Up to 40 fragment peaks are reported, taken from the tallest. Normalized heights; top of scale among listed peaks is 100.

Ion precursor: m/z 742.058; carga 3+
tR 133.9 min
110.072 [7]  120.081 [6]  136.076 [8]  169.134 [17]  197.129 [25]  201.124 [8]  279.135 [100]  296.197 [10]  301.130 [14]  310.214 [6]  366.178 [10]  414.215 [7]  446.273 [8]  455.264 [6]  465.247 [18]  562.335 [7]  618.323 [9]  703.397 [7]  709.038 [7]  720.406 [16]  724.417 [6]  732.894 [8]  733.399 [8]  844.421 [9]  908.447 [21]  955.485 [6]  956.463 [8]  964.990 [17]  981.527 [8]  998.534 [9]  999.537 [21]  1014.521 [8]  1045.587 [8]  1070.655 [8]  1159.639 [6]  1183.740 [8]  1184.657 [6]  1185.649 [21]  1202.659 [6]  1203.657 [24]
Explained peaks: 446.273 -> y4, 618.323 -> y6, 844.421 -> y16++, 908.447 -> y18++, 964.990 -> y19++, 1014.521 -> y20++, 709.038 -> y21+++, 197.129 -> b2, 296.197 -> b3, 169.134 -> a2, 310.214 -> int. PVL, 110.072 -> immonium H
Best candidate: VPVLGATSQSLDTSHLGDLGTR - 90%
Mods: none
Molecular formula: C94H158N28O34
Explained intensity: 28%
Bonds covered: 7 of 21
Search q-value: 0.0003
Protein: Protein EFR3 homolog A (EFR3A, A0A8V0Y435)
Species: Gallus gallus

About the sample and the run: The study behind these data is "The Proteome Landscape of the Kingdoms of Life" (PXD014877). Conditions of this sample: organism: Gallus gallus; fraction: high-pH fraction 7. Digestion of the proteins employed trypsin. Instrument used: Q Exactive. Fragmentation used: HCD.